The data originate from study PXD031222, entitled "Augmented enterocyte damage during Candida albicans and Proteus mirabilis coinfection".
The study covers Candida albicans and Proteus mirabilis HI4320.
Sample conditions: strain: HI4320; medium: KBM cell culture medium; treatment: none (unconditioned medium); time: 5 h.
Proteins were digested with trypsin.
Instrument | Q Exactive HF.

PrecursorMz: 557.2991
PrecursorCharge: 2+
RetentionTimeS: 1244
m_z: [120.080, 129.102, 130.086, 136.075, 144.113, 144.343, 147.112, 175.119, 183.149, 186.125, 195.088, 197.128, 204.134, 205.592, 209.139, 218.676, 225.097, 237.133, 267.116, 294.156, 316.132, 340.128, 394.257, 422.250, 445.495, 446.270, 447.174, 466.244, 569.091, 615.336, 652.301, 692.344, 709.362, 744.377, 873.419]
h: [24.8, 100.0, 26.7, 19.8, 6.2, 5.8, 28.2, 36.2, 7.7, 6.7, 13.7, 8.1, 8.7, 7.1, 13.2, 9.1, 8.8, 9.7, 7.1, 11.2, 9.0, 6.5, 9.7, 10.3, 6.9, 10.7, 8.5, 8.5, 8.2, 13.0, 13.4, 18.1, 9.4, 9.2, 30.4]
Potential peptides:
1. KGHVPMSMVK, 90%
PTMs: none; Elemental formula: C48H84N14O12S2; Mass error: +0.2 ppm; Explained intensity: 38%; Cleavages seen: 3 of 9; Protein match: Trigger factor (tig, B4EU52); Position in protein: 46-55; Order not shown by the fragments: K1-G2, H3-V4, P5-V9
Ion assignments:
- 129.10: y1-H2O
- 130.09: y1-NH3
- 147.11: y1
- 186.13: b2
- 394.26: a4
- 422.25: b4
- 692.34: y6